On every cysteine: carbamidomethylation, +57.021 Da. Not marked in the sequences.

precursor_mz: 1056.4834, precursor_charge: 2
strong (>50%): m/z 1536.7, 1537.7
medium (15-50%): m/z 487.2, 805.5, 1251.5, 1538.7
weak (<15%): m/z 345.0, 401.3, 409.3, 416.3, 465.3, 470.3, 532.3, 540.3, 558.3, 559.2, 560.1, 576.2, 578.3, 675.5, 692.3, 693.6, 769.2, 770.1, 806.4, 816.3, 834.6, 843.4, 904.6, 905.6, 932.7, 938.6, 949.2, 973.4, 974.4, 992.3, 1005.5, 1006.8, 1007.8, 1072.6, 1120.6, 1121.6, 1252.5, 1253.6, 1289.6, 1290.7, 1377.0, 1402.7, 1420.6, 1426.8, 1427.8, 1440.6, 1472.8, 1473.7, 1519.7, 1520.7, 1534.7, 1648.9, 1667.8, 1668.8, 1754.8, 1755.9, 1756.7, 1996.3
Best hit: SGAAASMPGMMDTVLNLGM(ox)NK
Assignment confidence: 99%
Next best: nothing close
Mods: oxidation on M19
Calculated monoisotopic mass: 2110.9520 Da
Error: +0.1 ppm
Backbone bonds with an ion: 11 of 20
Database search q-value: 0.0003
Protein's organism: Trypanosoma cruzi
Residues whose order the peaks leave open: S1-A5, P8-M10, G18-K21
Peak assignments:
y_4	465.3
b_7-H2O	558.3
b_7-H2O isotope	559.2
b_7	576.2
y_5	578.3
y_6	692.3
y_14++	769.2
y_7	805.5
y_7 isotope	806.4
y_15++	834.6
b_10-H2O	843.4
y_8	904.6
y_8 isotope	905.6
b_11-H2O	974.4
b_11	992.3
y_9	1005.5
y_10	1120.6
y_10 isotope	1121.6
y_11	1251.5
y_11 isotope	1252.5
b_14-H2O	1289.6
b_14-H2O isotope	1290.7
b_15-H2O	1402.7
b_15	1420.6
y_14-NH3	1519.7
y_14-NH3 isotope	1520.7
b_16	1534.7
y_14	1536.7
y_14 isotope	1537.7
y_15	1667.8
y_15 isotope	1668.8
y_16	1754.8
y_16 isotope	1755.9

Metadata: The sample was sourced from Trypanosoma cruzi Dm28c. Conditions of this sample: strain: Dm28c; treatment: pull-down bait TcSub2. Proteolytic enzyme: trypsin. MS/MS acquired on LTQ Orbitrap XL ETD. Fragment m/z values are accurate only to about 0.5.